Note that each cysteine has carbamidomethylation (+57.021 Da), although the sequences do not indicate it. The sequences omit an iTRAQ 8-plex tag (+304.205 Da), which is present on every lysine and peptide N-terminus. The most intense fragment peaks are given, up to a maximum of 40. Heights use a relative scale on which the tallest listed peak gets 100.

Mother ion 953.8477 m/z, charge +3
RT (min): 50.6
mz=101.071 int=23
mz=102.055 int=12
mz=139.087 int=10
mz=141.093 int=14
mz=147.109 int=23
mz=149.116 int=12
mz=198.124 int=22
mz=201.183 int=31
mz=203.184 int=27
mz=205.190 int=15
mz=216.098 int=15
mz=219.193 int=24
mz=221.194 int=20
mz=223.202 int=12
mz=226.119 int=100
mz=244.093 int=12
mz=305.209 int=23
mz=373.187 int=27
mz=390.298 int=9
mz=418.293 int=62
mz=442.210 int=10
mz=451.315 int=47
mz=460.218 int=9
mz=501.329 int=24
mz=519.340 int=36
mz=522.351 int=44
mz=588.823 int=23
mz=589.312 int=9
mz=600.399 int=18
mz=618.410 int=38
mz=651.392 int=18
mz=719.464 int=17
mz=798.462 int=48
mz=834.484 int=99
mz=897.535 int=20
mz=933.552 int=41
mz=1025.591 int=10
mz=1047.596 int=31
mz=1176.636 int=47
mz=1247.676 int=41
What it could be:
1. LTVTDVNEAPQFSQQVFEAK (near certain, 99%)
Chemical formula: C114[13C]14H203N31[15N]2O40; Intensity explained: 80%; Backbone bonds with an ion: 15 of 19; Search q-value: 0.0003; Observed mass: 2858.521 Da
Interpreted peaks: 451.315 [y_1] | 522.351 [y_2] | 651.392 [y_3] | 798.462 [y_4] | 897.535 [y_5] | 1025.591 [y_6] | 418.293 [b_1] | 519.340 [b_2] | 618.410 [b_3] | 719.464 [b_4] | 834.484 [b_5] | 933.552 [b_6] | 1047.596 [b_7] | 1176.636 [b_8] | 1247.676 [b_9] | 501.329 [b_2-H2O] | 600.399 [b_3-H2O] | 390.298 [a_1] | 198.124 [PQ-CO internal] | 216.098 [SQ internal] | 226.119 [PQ internal] | 244.093 [NE internal] | 373.187 [PQF internal] | 460.218 [PQFS internal] | 101.071 [immonium Q] | 102.055 [immonium E] | 305.209 [cleaved tag]

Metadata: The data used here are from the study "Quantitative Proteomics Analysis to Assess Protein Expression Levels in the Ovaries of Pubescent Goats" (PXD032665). Source species: Capra hircus. Sample details: strain: Anhui white goat; material: ovary; itraq mix: prepubertal and pubertal ovaries. The digest was prepared with trypsin. The data come from Q Exactive HF.